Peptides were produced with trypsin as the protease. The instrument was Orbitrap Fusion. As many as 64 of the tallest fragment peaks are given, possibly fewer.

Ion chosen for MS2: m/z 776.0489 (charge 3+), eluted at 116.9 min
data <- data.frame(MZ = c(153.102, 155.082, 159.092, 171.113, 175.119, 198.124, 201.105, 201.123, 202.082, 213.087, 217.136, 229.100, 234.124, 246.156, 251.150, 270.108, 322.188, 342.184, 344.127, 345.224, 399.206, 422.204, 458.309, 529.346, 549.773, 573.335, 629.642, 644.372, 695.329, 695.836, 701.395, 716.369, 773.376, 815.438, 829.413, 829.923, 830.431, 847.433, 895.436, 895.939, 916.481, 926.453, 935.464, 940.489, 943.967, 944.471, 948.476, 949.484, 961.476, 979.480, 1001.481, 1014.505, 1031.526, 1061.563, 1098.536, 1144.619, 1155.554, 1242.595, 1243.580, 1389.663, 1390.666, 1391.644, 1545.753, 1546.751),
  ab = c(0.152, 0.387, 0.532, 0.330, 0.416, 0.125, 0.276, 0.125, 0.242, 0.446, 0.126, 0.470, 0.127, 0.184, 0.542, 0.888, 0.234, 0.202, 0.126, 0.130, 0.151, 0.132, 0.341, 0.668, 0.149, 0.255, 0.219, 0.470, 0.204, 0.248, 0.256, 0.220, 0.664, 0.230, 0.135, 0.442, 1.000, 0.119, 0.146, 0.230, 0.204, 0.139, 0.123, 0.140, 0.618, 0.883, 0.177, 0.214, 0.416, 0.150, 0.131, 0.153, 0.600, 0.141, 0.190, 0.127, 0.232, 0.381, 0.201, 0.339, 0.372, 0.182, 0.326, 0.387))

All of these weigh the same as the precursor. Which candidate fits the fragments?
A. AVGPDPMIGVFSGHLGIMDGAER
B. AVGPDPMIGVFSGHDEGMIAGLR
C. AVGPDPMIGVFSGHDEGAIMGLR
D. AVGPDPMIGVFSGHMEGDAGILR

D = AVGPDPMIGVFSGHMEGDAGILR. Matches among the b and y ions: 15 for A, 17 for B, 16 for C and 20 for D.

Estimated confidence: 99%
Peaks accounted for: 175.119 is y1; 458.309 is y4; 529.346 is y5; 644.372 is y6; 701.395 is y7; 830.431 is y8; 961.476 is y9; 1098.536 is y10; 549.773 is y10^2; 1155.554 is y11; 1242.595 is y12; 1389.663 is y13; 695.329 is y13^2; 1545.753 is y15; 773.376 is y15^2; 829.923 is y16^2; 895.436 is y17^2; 943.967 is y18^2; 1001.481 is y19^2; 171.113 is b2; 935.464 is y18-NH3^2; 153.102 is b2-H2O; 422.204 is b5-H2O; 155.082 is GP internal; 201.105 is PM-CO internal; 213.087 is PD internal; 229.100 is PM internal; 270.108 is GPD internal; 342.184 is PMI internal; 344.127 is DPM internal; 399.206 is PMIG internal; 695.836 is y13^2+i; 895.939 is y17^2+i; 944.471 is y18^2+i; 1390.666 is y13+i; 1546.751 is y15+i
Likely co-fragmented peptide: LHASSGTTGKPTVVGYTANDISNWADLVAR, 4+, precursor 776.15. Ions: 246.156 is y2; 251.150 is b2; 322.188 is b3; 345.224 is y3; 573.335 is y5; 940.489 is b10; 1031.526 is y9; 1144.619 is y10